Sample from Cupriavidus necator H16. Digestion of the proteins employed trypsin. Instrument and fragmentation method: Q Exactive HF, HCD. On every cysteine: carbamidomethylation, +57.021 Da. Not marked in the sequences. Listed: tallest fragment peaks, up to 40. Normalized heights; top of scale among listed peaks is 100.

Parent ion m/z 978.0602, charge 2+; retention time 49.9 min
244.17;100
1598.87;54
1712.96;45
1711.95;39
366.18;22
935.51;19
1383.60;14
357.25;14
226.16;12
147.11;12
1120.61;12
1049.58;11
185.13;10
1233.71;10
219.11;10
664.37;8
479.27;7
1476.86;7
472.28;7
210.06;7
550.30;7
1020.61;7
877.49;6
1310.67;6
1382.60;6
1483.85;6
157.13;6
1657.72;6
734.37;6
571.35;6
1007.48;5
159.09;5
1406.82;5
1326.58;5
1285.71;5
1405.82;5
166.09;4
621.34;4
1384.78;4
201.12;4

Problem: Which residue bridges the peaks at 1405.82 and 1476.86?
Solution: It works out to 71.04, which fits alanine (A) (residue mass 71.04).

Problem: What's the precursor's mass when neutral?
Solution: Subtract 1.00728 from the m/z and multiply the result by 2: 1954.106 Da.

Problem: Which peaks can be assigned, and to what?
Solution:
147.11: y1
244.17: y2
357.25: y3
472.28: y4
571.35: y5
1020.61: y10
1405.82: y14
1476.86: y15
219.11: b2
366.18: b3
479.27: b4
550.30: b5
621.34: b6
935.51: b9
1285.71: b13
1384.78: b14
1483.85: b15
1598.87: b16
1711.95: b17
226.16: y2-H2O
157.13: internal IA-CO
185.13: internal IA
1406.82: y14 isotope
1712.96: b17 isotope

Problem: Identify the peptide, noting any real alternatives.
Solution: AFFIAATGRPGPVVVDIPK
Confidence: very strong
Could also be: nothing close

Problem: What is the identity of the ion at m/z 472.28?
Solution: m/z 472.28 is assigned as y4, that is, the last 4 residues (DIPK), charge 1+.

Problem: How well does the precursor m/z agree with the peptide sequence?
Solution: The error is +0.9 ppm relative to the theoretical m/z of 978.0593.